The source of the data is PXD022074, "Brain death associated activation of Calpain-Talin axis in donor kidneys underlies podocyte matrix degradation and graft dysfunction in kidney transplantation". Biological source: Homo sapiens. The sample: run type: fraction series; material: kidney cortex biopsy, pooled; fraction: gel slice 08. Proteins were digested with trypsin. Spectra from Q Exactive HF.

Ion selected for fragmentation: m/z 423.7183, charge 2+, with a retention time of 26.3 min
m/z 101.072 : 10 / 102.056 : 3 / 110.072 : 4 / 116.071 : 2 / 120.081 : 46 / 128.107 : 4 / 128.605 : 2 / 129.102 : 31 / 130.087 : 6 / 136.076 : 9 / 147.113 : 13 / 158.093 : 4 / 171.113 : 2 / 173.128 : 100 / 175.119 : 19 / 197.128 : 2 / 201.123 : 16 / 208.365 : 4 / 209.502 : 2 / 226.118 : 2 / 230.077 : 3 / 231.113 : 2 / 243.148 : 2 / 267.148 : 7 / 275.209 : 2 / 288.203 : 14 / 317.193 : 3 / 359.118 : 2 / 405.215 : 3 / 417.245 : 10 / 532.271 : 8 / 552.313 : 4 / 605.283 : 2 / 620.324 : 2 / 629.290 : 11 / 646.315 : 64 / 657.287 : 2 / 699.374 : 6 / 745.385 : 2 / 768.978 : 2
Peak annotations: 175.119: y1 +R | 288.203: y2 +L | 417.245: y3 +E | 532.271: y4 +D | 646.315: y5 +N | 745.385: y6 +V | 201.123: b2 +TV | 158.093: y1-NH3 | 629.290: y5-NH3 | 173.128: a2 | 230.077: internal ND | 359.118: internal NDE | 102.056: immonium E
Leading candidate: TVNDELR (prob. 0.99)
Molecular formula: C34H59N11O14
Theoretical neutral mass: 845.4243 Da
Mass error: -2.7 ppm
Cleavages seen: 6 of 6
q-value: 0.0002
Organism: Homo sapiens
Observed mass: 845.422 Da
Residues the ladder does not order: none